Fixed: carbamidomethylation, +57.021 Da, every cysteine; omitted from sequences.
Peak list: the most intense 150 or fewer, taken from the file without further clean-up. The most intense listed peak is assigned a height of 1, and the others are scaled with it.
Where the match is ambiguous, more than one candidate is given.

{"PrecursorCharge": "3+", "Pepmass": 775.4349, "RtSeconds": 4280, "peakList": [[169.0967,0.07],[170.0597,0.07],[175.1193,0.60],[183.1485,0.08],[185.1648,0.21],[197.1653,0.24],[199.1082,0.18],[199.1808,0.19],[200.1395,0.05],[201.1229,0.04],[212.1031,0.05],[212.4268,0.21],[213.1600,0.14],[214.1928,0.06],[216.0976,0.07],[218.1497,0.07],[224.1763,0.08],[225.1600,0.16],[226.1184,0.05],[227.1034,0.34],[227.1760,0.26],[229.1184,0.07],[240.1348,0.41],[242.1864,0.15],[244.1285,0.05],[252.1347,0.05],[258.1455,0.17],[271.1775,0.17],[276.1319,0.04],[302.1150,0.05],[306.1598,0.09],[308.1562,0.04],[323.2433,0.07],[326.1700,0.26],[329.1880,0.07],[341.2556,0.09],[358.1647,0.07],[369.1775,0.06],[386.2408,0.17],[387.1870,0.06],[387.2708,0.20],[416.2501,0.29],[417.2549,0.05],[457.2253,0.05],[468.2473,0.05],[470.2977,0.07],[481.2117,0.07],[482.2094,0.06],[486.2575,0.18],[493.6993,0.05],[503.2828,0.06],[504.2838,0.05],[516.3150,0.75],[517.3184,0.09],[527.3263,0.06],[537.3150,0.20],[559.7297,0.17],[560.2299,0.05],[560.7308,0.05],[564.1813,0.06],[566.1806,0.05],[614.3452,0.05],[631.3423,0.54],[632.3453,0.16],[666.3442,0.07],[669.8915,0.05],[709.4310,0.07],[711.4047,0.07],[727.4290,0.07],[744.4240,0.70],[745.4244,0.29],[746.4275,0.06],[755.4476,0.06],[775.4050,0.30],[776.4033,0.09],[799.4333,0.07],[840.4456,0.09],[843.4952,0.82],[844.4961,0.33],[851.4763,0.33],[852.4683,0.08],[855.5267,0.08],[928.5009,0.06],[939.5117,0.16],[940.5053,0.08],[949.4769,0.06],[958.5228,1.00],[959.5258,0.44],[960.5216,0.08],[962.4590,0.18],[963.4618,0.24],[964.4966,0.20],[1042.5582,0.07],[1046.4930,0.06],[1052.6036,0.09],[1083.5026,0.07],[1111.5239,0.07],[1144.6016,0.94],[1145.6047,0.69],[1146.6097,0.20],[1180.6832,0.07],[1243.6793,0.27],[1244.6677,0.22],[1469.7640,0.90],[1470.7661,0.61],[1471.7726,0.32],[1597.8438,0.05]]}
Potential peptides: {"KLVEKEKPEVWDVLDEVIR": "99%"}
Mods: none; Formula: C106H174N26O32; Monoisotopic mass: 2323.2787 Da; Precursor mass error: +1.8 ppm; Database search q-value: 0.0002; Precursor neutral mass: 2323.283 Da; Order taken from the database: K1-L2, K5-E6, P8-E9, V17-I18
Fragment assignments: y8 958.5228; y9 1144.6016; y12 1469.7640; y7 843.4952; y4 516.3150; y6 744.4240; y9 iso1 1145.6047; y12 iso1 1470.7661; y1 175.1193; y5 631.3423; y8 iso1 959.5258; internal-EK-H2O 240.1348; internal-PE 227.1034; y7 iso1 844.4961; y12 iso2 1471.7726; y6 iso1 745.4244; y10 1243.6793; internal-PEV 326.1700; internal-LV-CO 185.1648; y9 iso2 1146.6097; y3 387.2708; internal-PE-CO 199.1082; internal-VEKE 486.2575; y2-NH3 271.1775; internal-KEK 386.2408; internal-EK 258.1455; y5 iso1 632.3453; b2-NH3 225.1600; b2 242.1864; internal-LV 213.1600; b3 341.2556; y4 iso1 517.3184; y8 iso2 960.5216; b7 855.5267; b2-H2O 224.1763; b6-H2O 709.4310; b6 727.4290; internal-VE 229.1184; b4 470.2977; b3-H2O 323.2433; b10 1180.6832; y13++ 799.4333; internal-EKE-H2O 369.1775; internal-EKE 387.1870; y6 iso2 746.4275; a2 214.1928; y13 1597.8438; internal-WD 302.1150; internal-VE-CO 201.1229

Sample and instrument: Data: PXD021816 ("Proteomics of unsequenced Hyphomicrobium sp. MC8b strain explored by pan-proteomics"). This one is from Hyphomicrobium sp. MC8b. The sample: strain: MC8b; material: cells; medium: mineral minimal medium; time: exponential phase; genome: PRJEB40967. Digestion protease: trypsin. Recorded on Q Exactive HF.